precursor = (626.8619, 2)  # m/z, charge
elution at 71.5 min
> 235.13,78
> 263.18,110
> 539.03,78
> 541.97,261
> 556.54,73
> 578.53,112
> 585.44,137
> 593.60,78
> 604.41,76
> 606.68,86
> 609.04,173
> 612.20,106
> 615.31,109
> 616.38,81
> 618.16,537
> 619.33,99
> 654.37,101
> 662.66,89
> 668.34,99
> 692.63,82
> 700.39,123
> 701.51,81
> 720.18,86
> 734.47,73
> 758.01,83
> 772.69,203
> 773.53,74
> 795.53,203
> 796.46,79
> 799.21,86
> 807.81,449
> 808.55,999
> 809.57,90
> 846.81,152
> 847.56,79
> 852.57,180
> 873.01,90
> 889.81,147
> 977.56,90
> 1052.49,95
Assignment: AVTEGPIPEVLK, probability 0.75; alternatively something unlisted, probability 0.25
Measured neutral mass: 1251.709 Da
Assignments: y10(2+) = 541.97, y5 = 585.44, precursor-18(2+) = 618.16, b7 = 668.34, y7 = 795.53, y7 iso1 = 796.46, y8 = 852.57

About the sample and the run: Sample origin: Homo sapiens. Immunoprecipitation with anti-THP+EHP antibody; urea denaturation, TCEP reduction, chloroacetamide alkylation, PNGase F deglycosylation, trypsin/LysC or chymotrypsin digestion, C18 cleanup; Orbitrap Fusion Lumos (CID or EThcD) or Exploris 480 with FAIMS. The protein sample was treated with trypsin for digestion. Fragmented using CID. Fragment m/z values are accurate only to about 0.5.